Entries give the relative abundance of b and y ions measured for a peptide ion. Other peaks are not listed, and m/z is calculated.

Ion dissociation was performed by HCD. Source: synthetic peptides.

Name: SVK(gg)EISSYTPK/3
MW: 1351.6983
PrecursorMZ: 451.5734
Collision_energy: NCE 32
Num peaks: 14
147.11 150 y1
187.11 410 b2
244.17 999 y2
279.65 20 b4++
298.16 10 y5++
345.21 230 y3
429.25 90 b3
508.28 130 y4
558.29 140 b4
583.81 30 y9++
595.31 350 y5
682.34 719 y6
795.42 140 y7
924.47 70 y8

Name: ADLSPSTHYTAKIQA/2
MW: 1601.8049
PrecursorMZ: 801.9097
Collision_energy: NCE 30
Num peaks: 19
218.11 400 y2
300.16 440 b3
331.20 220 y3
387.19 470 b4
459.29 100 y4
608.82 999 y11++
631.38 150 y6
652.34 280 y12++
693.36 370 b13++
708.88 270 y13++
757.39 320 b14++
766.39 140 y14++
794.44 170 y7
931.50 280 y8
1032.55 130 y9
1144.53 270 b11
1216.63 460 y11
1272.62 250 b12
1385.71 190 b13

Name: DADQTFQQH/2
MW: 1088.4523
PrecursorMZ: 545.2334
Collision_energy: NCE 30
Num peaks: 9
156.08 310 y1
187.07 789 b2
284.14 330 y2
302.10 559 b3
412.19 270 y3
531.20 180 b5
559.26 729 y4
660.31 999 y5
903.40 490 y7

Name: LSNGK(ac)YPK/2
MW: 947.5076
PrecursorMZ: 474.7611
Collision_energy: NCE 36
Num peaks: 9
147.11 919 y1
201.12 310 b2
244.17 999 y2
372.19 50 b4
407.23 490 y3
577.33 60 y4
634.36 270 y5
748.40 310 y6
835.43 619 y7

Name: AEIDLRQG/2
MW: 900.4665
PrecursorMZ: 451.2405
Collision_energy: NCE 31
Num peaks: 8
201.09 509 b2
204.10 30 y2
360.20 140 y3
473.28 999 y4
588.31 949 y5
698.38 40 b6
701.39 909 y6
830.44 60 y7

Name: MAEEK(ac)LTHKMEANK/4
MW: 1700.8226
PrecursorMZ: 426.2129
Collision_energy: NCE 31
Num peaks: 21
147.11 500 y1
203.08 350 b2
261.16 310 y2
332.13 120 b3
332.19 300 y3
360.69 140 y6++
414.56 60 y10+++
429.22 589 y7++
461.17 50 b4
461.24 190 y4
479.74 859 y8++
524.27 140 y13+++
536.28 539 y9++
592.28 679 y5
621.34 709 y10++
685.86 999 y11++
720.37 659 y6
750.38 290 y12++
857.43 180 y7
958.48 240 y8
1071.56 140 y9

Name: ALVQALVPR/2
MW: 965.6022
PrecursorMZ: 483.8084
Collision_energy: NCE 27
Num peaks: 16
175.12 30 y1
185.13 639 b2
272.17 360 y2
284.20 190 b3
342.21 110 y6++
371.24 230 y3
391.75 230 y7++
412.26 80 b4
448.29 10 y8++
483.29 110 b5
484.32 450 y4
555.36 979 y5
596.38 50 b6
683.42 999 y6
695.45 20 b7
782.49 490 y7